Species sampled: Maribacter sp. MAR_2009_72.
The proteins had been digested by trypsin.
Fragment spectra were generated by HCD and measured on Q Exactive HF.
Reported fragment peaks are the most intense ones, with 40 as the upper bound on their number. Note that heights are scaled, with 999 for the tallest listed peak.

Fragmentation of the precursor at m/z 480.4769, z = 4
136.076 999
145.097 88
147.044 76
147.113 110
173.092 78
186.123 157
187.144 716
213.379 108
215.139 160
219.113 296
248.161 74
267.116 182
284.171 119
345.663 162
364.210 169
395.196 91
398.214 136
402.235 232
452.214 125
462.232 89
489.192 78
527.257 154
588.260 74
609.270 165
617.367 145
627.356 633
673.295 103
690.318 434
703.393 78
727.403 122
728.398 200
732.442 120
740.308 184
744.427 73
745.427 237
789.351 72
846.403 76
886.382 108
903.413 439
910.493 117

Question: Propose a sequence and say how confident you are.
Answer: YMGHVSNNIGGVYENHK
Assignment confidence: almost certain

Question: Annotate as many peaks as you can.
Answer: y1 +K at 147.11, y2 +H at 284.17, y3 +N at 398.21, y4 +E at 527.26, y5 +Y at 690.32, y5(2+) at 345.66, y6(2+) +V at 395.20, y7 +G at 846.40, y8(2+) +G at 452.21, b4 at 489.19, b5 +V at 588.26, y5-17 at 673.30, a2 at 267.12, immonium Y at 136.08

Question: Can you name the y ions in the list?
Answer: y1, y2, y3, y4, y5, y6, y7 and y8.

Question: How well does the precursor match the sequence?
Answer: The calculated m/z comes out at 480.4771, for an error of -0.4 ppm.

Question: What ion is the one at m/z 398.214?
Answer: mz=398.214; ion=y3; description=the last 3 residues (NHK), charge 1+